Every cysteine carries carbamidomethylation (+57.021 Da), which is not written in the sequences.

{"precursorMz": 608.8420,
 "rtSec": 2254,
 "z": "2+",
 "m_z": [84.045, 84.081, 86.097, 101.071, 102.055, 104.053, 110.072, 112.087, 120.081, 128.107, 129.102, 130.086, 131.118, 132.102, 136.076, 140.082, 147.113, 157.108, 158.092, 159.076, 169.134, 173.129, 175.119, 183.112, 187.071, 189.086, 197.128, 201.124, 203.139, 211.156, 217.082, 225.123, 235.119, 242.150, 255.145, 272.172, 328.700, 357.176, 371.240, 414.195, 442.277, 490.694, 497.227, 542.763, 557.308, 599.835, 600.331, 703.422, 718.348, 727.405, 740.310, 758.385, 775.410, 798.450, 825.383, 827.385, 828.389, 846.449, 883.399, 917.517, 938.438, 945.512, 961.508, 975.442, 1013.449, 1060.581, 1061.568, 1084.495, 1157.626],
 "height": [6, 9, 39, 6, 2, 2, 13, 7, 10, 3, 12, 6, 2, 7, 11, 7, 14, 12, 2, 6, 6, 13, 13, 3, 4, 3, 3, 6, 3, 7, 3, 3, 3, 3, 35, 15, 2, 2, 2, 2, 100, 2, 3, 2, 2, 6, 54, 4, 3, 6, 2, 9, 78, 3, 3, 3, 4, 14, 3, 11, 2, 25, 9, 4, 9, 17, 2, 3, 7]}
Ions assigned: 175.119 -> y1 +R, 272.172 -> y2 +P, 371.240 -> y3 +V, 442.277 -> y4 +A, 557.308 -> y5 +D, 727.405 -> y7 +AV, 798.450 -> y8 +A, 961.508 -> y9 +Y, 1060.581 -> y10 +V, 775.410 -> b7, 846.449 -> b8 +A, 945.512 -> b9 +V, 157.108 -> y1-H2O, 158.092 -> y1-NH3, 255.145 -> y2-NH3, 758.385 -> b7-NH3, 917.517 -> a9, 599.835 -> prec-H2O²⁺, 600.331 -> prec-NH3²⁺, 159.076 -> internal-DA-CO, 169.134 -> internal-VP-CO, 187.071 -> internal-DA, 197.128 -> internal-VP, 242.150 -> internal-AAV, 357.176 -> internal-AAVD, 112.087 -> imm(R-NH3), 136.076 -> imm(Y)
Best match: RVYAAVDAVPR
Match probability: 99%
Mods: none
Molecular formula: C54H89N17O15
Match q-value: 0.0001
Order not fixed by the main ion series: A5-V6

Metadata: Taxonomy: Methylocystis hydrogenophila. Sample conditions: strain: SC2; material: cells. Enzyme used for proteolysis: trypsin. Measurements were performed with Q Exactive as the instrument.